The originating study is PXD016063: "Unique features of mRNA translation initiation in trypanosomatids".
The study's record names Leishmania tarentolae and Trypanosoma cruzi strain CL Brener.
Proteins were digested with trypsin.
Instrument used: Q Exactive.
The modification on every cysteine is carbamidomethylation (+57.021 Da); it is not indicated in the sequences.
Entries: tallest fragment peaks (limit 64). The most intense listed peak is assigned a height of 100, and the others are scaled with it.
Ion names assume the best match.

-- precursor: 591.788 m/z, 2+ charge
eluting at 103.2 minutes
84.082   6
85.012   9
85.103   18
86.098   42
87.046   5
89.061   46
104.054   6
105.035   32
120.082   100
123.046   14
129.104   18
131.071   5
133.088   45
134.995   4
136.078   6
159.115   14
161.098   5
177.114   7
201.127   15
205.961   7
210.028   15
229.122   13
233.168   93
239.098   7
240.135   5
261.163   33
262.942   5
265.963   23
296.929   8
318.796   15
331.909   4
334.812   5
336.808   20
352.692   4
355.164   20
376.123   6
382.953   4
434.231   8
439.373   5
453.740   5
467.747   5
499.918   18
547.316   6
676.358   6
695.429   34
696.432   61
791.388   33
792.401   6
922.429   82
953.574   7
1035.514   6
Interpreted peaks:
* 434.231 = y4
* 547.316 = y5
* 676.358 = y6
* 791.388 = y7
* 922.429 = y8
* 1035.514 = y9
* 261.163 = b2
* 129.104 = y1-18
* 233.168 = a2
* 201.127 = int(LS)
* 376.123 = int(MDE)
* 84.082 = immonium K-17
* 86.098 = immonium L/I
* 104.054 = immonium M
* 120.082 = immonium F
Suggested sequence: FLMDELSAEK
Certainty: 0.99
PTMs: none
Theoretical neutral mass: 1181.5638 Da
Intensity explained: 48%
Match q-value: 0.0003